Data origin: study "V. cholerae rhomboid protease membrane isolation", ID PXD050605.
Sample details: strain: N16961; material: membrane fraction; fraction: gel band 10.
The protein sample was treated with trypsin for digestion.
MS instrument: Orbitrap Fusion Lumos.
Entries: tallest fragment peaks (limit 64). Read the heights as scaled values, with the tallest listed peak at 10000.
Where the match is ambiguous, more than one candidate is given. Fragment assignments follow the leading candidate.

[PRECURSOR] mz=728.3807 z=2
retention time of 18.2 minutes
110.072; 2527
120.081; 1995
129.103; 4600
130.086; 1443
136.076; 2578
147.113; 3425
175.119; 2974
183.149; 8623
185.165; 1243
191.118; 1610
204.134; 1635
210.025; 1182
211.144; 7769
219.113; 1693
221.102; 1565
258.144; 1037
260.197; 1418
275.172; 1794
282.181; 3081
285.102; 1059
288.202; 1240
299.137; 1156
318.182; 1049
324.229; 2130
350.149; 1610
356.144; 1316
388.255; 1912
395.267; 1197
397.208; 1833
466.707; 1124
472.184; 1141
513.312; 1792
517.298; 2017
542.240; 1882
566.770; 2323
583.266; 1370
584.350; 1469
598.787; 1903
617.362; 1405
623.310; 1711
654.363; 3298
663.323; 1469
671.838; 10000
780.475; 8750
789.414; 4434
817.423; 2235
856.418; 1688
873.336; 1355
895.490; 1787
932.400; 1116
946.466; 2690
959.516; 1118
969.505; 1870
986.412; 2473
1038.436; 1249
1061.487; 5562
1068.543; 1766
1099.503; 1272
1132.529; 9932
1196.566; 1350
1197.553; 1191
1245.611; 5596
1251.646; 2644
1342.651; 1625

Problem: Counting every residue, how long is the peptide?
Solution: It has 12 residues.

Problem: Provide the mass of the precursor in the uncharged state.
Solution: Computed: 1454.747 Da. Method: (m/z − 1.00728) × 2.

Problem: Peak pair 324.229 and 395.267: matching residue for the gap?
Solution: The observed gap, 71.038, agrees with the residue mass of alanine (A), 71.037.

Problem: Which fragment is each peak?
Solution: 147.113 y1 +K, 260.197 y2 +L, 388.255 y3 +Q, 517.298 y4 +E, 654.363 y5 +H, 817.423 y6 +Y, 946.466 y7 +E, 1061.487 y8 +D, 1132.529 y9 +A, 566.770 y9^2, 1245.611 y10 +L, 623.310 y10^2, 1342.651 y11 +P, 671.838 y11^2, 211.144 b2 +LP, 324.229 b3 +L, 395.267 b4 +A, 1196.566 b10, 598.787 b10^2, 129.103 y1-H2O, 130.086 y1-NH3, 663.323 y11-NH3^2, 183.149 a2, 282.181 internal-PLA, 397.208 internal-PLAD, 110.072 Imm-H, 136.076 Imm-Y

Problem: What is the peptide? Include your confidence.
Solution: LPLADEYHEQLK (99%)

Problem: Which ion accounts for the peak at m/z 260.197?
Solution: The m/z 260.197 peak is y2, meaning the last 2 residues (LK), charge 1+.